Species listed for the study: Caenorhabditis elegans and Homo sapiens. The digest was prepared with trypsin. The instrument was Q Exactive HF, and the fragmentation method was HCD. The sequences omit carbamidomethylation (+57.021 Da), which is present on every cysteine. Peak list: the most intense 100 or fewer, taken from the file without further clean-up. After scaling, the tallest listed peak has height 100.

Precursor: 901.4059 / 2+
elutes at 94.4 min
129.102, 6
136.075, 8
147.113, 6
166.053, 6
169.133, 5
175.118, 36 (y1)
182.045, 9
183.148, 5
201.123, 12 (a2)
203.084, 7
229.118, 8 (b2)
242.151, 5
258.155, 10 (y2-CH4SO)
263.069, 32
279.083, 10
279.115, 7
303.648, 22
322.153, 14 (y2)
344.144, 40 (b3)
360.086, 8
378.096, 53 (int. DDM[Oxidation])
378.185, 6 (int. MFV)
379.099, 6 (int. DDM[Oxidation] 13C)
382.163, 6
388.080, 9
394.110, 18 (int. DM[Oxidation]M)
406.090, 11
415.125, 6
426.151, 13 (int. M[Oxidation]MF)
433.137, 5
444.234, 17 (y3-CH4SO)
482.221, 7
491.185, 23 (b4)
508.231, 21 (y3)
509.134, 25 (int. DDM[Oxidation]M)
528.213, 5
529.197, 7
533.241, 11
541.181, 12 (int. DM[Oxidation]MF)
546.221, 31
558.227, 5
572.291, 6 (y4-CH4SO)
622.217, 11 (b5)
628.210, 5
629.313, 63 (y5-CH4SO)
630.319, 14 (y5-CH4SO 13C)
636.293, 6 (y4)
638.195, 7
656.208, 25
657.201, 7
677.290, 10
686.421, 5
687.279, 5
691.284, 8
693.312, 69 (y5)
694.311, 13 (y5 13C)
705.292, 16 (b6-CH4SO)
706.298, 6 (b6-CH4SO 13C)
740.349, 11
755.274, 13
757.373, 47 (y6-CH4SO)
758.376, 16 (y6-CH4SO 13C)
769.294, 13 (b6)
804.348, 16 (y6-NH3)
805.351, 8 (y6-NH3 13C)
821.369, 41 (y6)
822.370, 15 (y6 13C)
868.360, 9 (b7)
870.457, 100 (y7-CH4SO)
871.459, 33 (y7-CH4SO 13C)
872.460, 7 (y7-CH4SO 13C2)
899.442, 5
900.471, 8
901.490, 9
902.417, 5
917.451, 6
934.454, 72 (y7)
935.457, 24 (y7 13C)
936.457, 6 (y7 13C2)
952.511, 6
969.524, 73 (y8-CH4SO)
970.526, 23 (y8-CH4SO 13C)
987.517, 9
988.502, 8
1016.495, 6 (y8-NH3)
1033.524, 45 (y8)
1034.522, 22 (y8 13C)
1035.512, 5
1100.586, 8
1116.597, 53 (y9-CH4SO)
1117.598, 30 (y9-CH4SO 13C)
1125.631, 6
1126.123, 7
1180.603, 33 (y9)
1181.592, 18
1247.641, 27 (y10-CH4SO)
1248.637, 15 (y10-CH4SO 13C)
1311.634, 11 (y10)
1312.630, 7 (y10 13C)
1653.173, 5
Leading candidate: IDDM[Oxidation]MFVLQGQWM[Oxidation]R
Confidence: secure, 98%
Modified residues: oxidation on M4 and oxidation on M13; Mass error: -1.4 ppm; Explained intensity: 74%; Cleavages seen: 12 of 13; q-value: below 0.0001; Source protein: Cytochrome b-c1 complex subunit 1, mitochondrial (UQCRC1, P31930); Protein's organism: Homo sapiens